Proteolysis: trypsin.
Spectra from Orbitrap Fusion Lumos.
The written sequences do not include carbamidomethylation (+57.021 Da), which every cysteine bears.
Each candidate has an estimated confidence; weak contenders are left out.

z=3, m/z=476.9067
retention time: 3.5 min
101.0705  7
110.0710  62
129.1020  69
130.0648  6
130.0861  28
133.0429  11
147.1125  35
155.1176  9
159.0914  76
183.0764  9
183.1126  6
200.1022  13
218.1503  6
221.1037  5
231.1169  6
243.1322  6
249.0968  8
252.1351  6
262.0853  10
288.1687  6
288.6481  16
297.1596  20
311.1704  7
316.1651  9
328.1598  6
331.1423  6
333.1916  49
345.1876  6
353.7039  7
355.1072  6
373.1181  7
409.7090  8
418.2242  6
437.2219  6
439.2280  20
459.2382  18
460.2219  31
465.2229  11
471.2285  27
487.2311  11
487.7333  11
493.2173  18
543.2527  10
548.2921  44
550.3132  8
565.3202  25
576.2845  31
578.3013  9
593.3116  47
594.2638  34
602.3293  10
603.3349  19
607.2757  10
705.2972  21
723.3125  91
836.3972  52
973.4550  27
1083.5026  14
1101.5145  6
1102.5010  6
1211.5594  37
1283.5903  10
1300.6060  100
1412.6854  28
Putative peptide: KAQQHIETCWK [99%]
Elemental formula: C62H97N19O18S
Annotation: 1300.6060: y10; 723.3125: y5; 159.0914: immonium W; 129.1020: y1-H2O; 110.0710: immonium H; 836.3972: y6; 333.1916: y2; 593.3116: b5; 1211.5594: y9-H2O; 147.1125: y1; 594.2638: y4; 576.2845: b5-NH3; 130.0861: y1-NH3; 471.2285: parent-NH3+++; 973.4550: y7; 565.3202: a5; 705.2972: y5-H2O; 297.1596: b5++; 439.2280: b4-NH3; 493.2173: y3; 288.6481: b5-NH3++; 1083.5026: y8-H2O; 200.1022: internal AQ; 465.2229: internal AQQH; 133.0429: immonium C(cam); 487.7333: y7++ iso1; 487.2311: y7++; 262.0853: internal TC; 1283.5903: y10-NH3; 316.1651: y2-NH3; 409.7090: b7-NH3++; 353.7039: b6++; 101.0705: immonium Q; 311.1704: b3-NH3; 418.2242: b7++; 183.1126: b2-NH3; 1101.5145: y8; 328.1598: internal AQQ; 243.1322: internal IE; 345.1876: b6-NH3++